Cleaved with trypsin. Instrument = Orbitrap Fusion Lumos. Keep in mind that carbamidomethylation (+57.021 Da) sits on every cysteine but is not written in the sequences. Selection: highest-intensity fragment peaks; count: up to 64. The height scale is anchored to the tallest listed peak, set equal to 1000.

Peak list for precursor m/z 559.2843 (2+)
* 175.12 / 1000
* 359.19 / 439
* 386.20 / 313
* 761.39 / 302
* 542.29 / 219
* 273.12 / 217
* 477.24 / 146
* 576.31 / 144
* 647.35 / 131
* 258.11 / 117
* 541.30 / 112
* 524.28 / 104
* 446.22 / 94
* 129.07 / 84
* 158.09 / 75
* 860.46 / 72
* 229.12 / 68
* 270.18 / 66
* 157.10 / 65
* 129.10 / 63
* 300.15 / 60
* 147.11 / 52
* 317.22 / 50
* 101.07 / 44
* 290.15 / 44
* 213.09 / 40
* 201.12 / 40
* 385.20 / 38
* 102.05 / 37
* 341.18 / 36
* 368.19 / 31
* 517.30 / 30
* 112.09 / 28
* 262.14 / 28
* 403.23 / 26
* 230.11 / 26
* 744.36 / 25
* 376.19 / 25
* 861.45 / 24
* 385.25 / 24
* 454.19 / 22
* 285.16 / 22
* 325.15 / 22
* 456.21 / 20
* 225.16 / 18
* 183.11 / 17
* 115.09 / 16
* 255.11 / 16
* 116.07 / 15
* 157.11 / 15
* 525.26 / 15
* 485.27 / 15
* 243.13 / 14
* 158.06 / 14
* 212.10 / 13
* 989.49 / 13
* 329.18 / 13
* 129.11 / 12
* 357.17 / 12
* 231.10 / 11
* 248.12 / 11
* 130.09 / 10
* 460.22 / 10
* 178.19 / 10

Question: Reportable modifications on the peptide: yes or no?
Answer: No, none.

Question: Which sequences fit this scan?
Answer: GAEVNAVTSNR (near certain, 99%)

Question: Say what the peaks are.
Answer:
* 101.07 = a2
* 102.05 = E immonium
* 112.09 = R-NH3 immonium
* 129.07 = b2
* 129.11 = R immonium
* 157.11 = y1-H2O
* 158.09 = y1-NH3
* 175.12 = y1
* 183.11 = internal-VT-H2O
* 201.12 = internal-VT
* 229.12 = internal-EV
* 230.11 = a3
* 258.11 = b3
* 285.16 = internal-VNA
* 300.15 = internal-AEV
* 329.18 = a4
* 357.17 = b4
* 359.19 = internal-AVTS
* 376.19 = y3
* 386.20 = internal-NAVT
* 454.19 = b5-NH3
* 460.22 = y4-NH3
* 477.24 = y4
* 576.31 = y5
* 647.35 = y6
* 744.36 = y7-NH3
* 761.39 = y7
* 860.46 = y8
* 989.49 = y9

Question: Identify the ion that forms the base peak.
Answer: m/z 175.12 is y1: the last residue (R), charge 1+.

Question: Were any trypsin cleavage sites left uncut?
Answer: Zero missed sites.